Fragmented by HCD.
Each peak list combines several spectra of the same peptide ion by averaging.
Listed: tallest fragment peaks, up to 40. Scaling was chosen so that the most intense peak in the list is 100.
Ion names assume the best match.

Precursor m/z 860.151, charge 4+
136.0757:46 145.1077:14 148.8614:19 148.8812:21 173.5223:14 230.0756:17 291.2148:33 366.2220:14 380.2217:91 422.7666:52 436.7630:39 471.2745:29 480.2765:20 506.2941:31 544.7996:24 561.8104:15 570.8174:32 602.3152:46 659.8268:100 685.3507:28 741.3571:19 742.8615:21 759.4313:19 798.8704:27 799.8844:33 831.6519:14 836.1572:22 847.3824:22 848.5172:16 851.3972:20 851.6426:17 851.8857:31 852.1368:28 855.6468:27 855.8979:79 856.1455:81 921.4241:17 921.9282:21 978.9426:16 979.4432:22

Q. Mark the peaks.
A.
291.2148 → y1 +K[+144.1021]
848.5172 → y5
506.2941 → y6++ +Y
570.8174 → y7++ +E
685.3507 → y9++ +ND
742.8615 → y10++ +D
799.8844 → y11++ +N
921.4241 → y13++ +NE
978.9426 → y14++ +D
759.4313 → b4
380.2217 → b4++
436.7630 → b5++ +L
480.2765 → b6++ +S
544.7996 → b7++ +E
602.3152 → b8++ +D
659.8268 → b9++ +D
741.3571 → b10++ +Y
798.8704 → b11++ +D
855.8979 → b12++ +N
561.8104 → y7-H2O++
471.2745 → b6-H2O++
847.3824 → b12-NH3++
855.6468 → prec-H2O++++
230.0756 → DN internal
136.0757 → Imm-Y
145.1077 → whole tag
921.9282 → y13++ iso1
979.4432 → y14++ iso1

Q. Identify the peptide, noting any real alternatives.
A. [+144.1021]-NK[+144.1021]NNLSEDDYDNENDNDEYGNK[+144.1021]NK[+144.1021] (99%)

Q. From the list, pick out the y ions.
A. y1, y5, y6, y7, y9, y10, y11, y13 and y14.